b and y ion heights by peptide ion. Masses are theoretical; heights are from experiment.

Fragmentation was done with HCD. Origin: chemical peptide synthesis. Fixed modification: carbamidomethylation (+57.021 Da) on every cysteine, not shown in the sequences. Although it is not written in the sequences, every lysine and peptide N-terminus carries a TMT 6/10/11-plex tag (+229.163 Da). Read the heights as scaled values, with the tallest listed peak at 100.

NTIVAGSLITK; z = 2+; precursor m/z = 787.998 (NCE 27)
(344.213,44.4%)[b_1] (376.276,55.6%)[y_1] (445.261,66.7%)[b_2] (477.323,66.7%)[y_2]
(558.345,100.0%)[b_3] (590.407,44.4%)[y_3] (657.413,100.0%)[b_4] (703.492,22.2%)[y_4]
(728.450,77.8%)[b_5] (785.472,22.2%)[b_6] (790.524,22.2%)[y_5] (847.545,77.8%)[y_6]
(872.504,22.2%)[b_7] (918.582,77.8%)[y_7] (985.588,22.2%)[b_8] (1017.651,66.7%)[y_8]
(1098.672,33.3%)[b_9] (1130.735,22.2%)[y_9] (1199.720,11.1%)[b_10] (1231.782,22.2%)[y_10]

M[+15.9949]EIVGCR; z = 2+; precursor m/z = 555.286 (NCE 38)
(175.119,100.0%)[y_1] (335.150,8.0%)[y_2] (377.206,9.0%)[b_1] (392.171,18.0%)[y_3]
(491.239,24.0%)[y_4] (506.248,29.0%)[b_2] (604.324,45.0%)[y_5] (619.332,27.0%)[b_3]
(718.401,17.0%)[b_4] (733.366,52.0%)[y_6] (775.422,11.0%)[b_5] (935.453,7.0%)[b_6]

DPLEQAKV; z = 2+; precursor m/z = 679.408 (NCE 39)
(345.197,100.0%)[b_1] (442.250,7.0%)[b_2] (475.344,13.0%)[y_2] (546.381,12.0%)[y_3]
(555.334,8.0%)[b_3] (620.869,3.0%)[b_7++] (674.440,8.0%)[y_4] (684.377,12.0%)[b_4]
(803.482,6.0%)[y_5] (812.435,7.0%)[b_5] (883.472,3.0%)[b_6] (916.567,2.0%)[y_6]
(1013.619,15.0%)[y_7]

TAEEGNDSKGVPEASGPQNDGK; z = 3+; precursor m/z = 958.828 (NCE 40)
(331.218,19.0%)[b_1] (376.276,11.0%)[y_1] (402.255,15.0%)[b_2] (433.297,100.0%)[y_2]
(444.243,3.0%)[y_6++] (531.298,25.0%)[b_3] (548.324,17.0%)[y_3] (660.340,18.0%)[b_4]
(662.367,21.0%)[y_4] (664.836,2.0%)[y_11++] (695.864,21.0%)[b_9++] (717.362,6.0%)[b_5]
(724.375,58.0%)[b_10++] (773.909,32.0%)[b_11++] (790.426,5.0%)[y_5] (822.436,2.0%)[b_12++]
(831.405,8.0%)[b_6] (886.957,14.0%)[b_13++] (887.478,33.0%)[y_6] (921.510,1.0%)[y_14++]
(922.476,5.0%)[b_14++] (944.500,24.0%)[y_7] (946.432,47.0%)[b_7] (965.026,7.0%)[y_15++]
(965.992,4.0%)[b_15++] (994.502,4.0%)[b_16++] (1031.532,19.0%)[y_8] (1033.464,8.0%)[b_8]
(1102.569,18.0%)[y_9] (1107.058,1.0%)[b_18++] (1108.071,2.0%)[y_18++] (1221.593,2.0%)[b_20++]
(1231.612,5.0%)[y_10] (1272.633,3.0%)[y_21++] (1328.664,41.0%)[y_11] (1390.721,9.0%)[b_9]
(1427.733,1.0%)[y_12] (1447.743,10.0%)[b_10] (1484.754,3.0%)[y_13] (1546.811,6.0%)[b_11]
(1772.907,1.0%)[b_13]

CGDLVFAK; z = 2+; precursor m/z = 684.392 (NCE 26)
(376.276,25.0%)[y_1] (390.201,23.0%)[b_1] (447.222,4.0%)[b_2] (447.313,20.0%)[y_2]
(562.249,100.0%)[b_3] (594.381,42.0%)[y_3] (693.450,22.0%)[y_4] (774.402,40.0%)[b_5]
(806.534,82.0%)[y_5] (921.470,17.0%)[b_6] (978.582,21.0%)[y_7] (992.507,16.0%)[b_7]

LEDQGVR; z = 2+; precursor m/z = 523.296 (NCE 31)
(175.119,27.0%)[y_1] (274.187,3.0%)[y_2] (343.254,4.0%)[b_1] (459.267,88.0%)[y_4]
(472.297,10.0%)[b_2] (574.294,4.0%)[y_5] (587.324,100.0%)[b_3] (703.337,5.0%)[y_6]
(715.382,3.0%)[b_4] (772.404,27.0%)[b_5] (871.472,19.0%)[b_6]

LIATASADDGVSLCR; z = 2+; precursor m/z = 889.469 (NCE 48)
(175.119,37.0%)[y_1] (335.150,9.0%)[y_2] (343.254,100.0%)[b_1] (448.234,4.0%)[y_3]
(456.338,43.0%)[b_2] (527.375,30.0%)[b_3] (535.266,4.0%)[y_4] (628.423,18.0%)[b_4]
(691.356,22.0%)[y_6] (699.460,8.0%)[b_5] (786.492,4.0%)[b_6] (806.383,5.0%)[y_7]
(972.556,1.0%)[b_8] (1087.583,1.0%)[b_9]

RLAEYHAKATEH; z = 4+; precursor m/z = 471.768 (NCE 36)
(156.077,100.0%)[y_1] (193.639,3.0%)[b_1++] (285.119,4.0%)[y_2] (285.700,2.0%)[b_3++]
(333.857,4.0%)[b_6+++] (341.524,2.0%)[y_7+++] (350.221,10.0%)[b_4++] (357.536,2.0%)[b_7+++]
(386.167,2.0%)[y_3] (395.879,1.0%)[y_8+++] (431.753,7.0%)[b_5++] (443.253,6.0%)[y_6++]
(457.204,2.0%)[y_4] (476.622,25.0%)[b_8+++] (500.282,41.0%)[b_6++] (511.783,4.0%)[y_7++]
(533.984,19.0%)[b_10+++] (535.801,8.0%)[b_7++] (576.998,47.0%)[b_11+++] (593.314,2.0%)[y_8++]
(699.435,7.0%)[b_4] (862.498,5.0%)[b_5]

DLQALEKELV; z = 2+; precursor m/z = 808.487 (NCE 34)
(231.170,8.0%)[y_2] (345.197,73.0%)[b_1] (458.281,34.0%)[b_2] (586.340,40.0%)[b_3]
(628.884,21.0%)[b_7++] (657.377,27.0%)[b_4] (693.406,100.0%)[b_8++] (717.471,15.0%)[y_4]
(749.948,53.0%)[b_9++] (770.461,26.0%)[b_5] (846.513,15.0%)[y_5] (899.504,27.0%)[b_6]
(959.597,11.0%)[y_6] (1030.635,18.0%)[y_7] (1158.693,8.0%)[y_8] (1271.777,13.0%)[y_9]

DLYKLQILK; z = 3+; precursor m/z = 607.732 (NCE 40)
(345.197,74.0%)[b_1] (376.276,89.0%)[y_1] (458.281,33.0%)[b_2] (489.360,72.0%)[y_2]
(489.805,46.0%)[b_4++] (546.347,34.0%)[b_5++] (600.926,14.0%)[y_6++] (602.444,38.0%)[y_3]
(610.376,100.0%)[b_6++] (621.345,32.0%)[b_3] (666.918,36.0%)[b_7++] (682.458,18.0%)[y_7++]
(723.460,12.0%)[b_8++] (730.502,37.0%)[y_4] (739.000,32.0%)[y_8++] (843.586,33.0%)[y_5]
(978.602,7.0%)[b_4] (1091.687,4.0%)[b_5] (1219.745,10.0%)[b_6] (1332.829,5.0%)[b_7]

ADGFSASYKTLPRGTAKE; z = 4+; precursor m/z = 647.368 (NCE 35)
(301.207,23.0%)[b_1] (416.234,70.0%)[b_2] (473.256,17.0%)[b_3] (494.293,18.0%)[y_7++]
(505.318,21.0%)[y_2] (550.835,10.0%)[y_8++] (574.682,11.0%)[y_11+++] (576.355,17.0%)[y_3]
(601.359,22.0%)[y_9++] (603.693,22.0%)[y_12+++] (618.349,40.0%)[b_13+++] (620.324,40.0%)[b_4]
(627.372,12.0%)[y_13+++] (637.356,19.0%)[b_14+++] (656.382,19.0%)[y_14+++] (677.403,15.0%)[y_4]
(693.377,28.0%)[b_9++] (707.356,22.0%)[b_5] (724.412,100.0%)[y_16+++] (734.425,49.0%)[y_5]
(743.901,39.0%)[b_10++] (762.755,49.0%)[y_17+++] (778.393,23.0%)[b_6] (779.988,15.0%)[y_10++]
(800.443,58.0%)[b_11++] (861.519,11.0%)[y_11++] (865.425,12.0%)[b_7] (905.035,11.0%)[y_12++]
(940.554,11.0%)[y_13++] (984.070,11.0%)[y_14++]

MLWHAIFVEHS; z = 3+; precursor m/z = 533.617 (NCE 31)
(106.050,1.0%)[y_1] (243.109,33.0%)[y_2] (361.211,4.0%)[b_1] (372.151,12.0%)[y_3]
(399.220,100.0%)[b_4++] (434.739,99.0%)[b_5++] (470.238,12.0%)[y_8++] (471.220,10.0%)[y_4]
(474.295,24.0%)[b_2] (491.281,43.0%)[b_6++] (564.815,40.0%)[b_7++] (614.349,16.0%)[b_8++]
(618.288,26.0%)[y_5] (660.374,35.0%)[b_3] (678.870,30.0%)[b_9++] (731.372,24.0%)[y_6]
(797.433,5.0%)[b_4] (802.409,24.0%)[y_7] (868.470,3.0%)[b_5] (939.468,2.0%)[y_8]
(981.554,2.0%)[b_6]

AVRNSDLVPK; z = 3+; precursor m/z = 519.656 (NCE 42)
(237.168,10.0%)[y_2++] (278.692,8.0%)[b_3++] (301.207,5.0%)[b_1] (335.714,3.0%)[b_4++]
(376.276,27.0%)[y_1] (379.230,3.0%)[b_5++] (400.276,9.0%)[b_2] (400.758,17.0%)[y_5++]
(436.743,100.0%)[b_6++] (473.328,98.0%)[y_2] (493.285,15.0%)[b_7++] (542.819,8.0%)[b_8++]
(556.377,2.0%)[b_3] (572.397,5.0%)[y_3] (685.481,4.0%)[y_4] (800.508,1.0%)[y_5]
(872.479,16.0%)[b_6] (985.563,8.0%)[b_7] (1084.631,5.0%)[b_8]

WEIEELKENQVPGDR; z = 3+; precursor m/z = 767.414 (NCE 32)
(175.119,100.0%)[y_1] (290.146,2.0%)[y_2] (347.167,3.0%)[y_3] (416.250,19.0%)[b_1]
(444.220,60.0%)[y_4] (543.289,10.0%)[y_5] (545.292,25.0%)[b_2] (636.349,10.0%)[y_9++]
(658.376,10.0%)[b_3] (671.347,7.0%)[y_6] (692.891,34.0%)[y_10++] (693.905,26.0%)[b_7++]
(757.412,23.0%)[y_11++] (758.427,35.0%)[b_8++] (785.390,20.0%)[y_7] (787.419,16.0%)[b_4]
(815.448,20.0%)[b_9++] (821.934,12.0%)[y_12++] (878.476,27.0%)[y_13++] (879.477,67.0%)[b_10++]
(914.433,10.0%)[y_8] (916.461,19.0%)[b_5] (929.012,77.0%)[b_11++] (942.997,27.0%)[y_14++]
(977.538,1.0%)[b_12++] (1006.049,1.0%)[b_13++] (1029.545,4.0%)[b_6] (1063.562,69.0%)[b_14++]
(1271.691,2.0%)[y_9]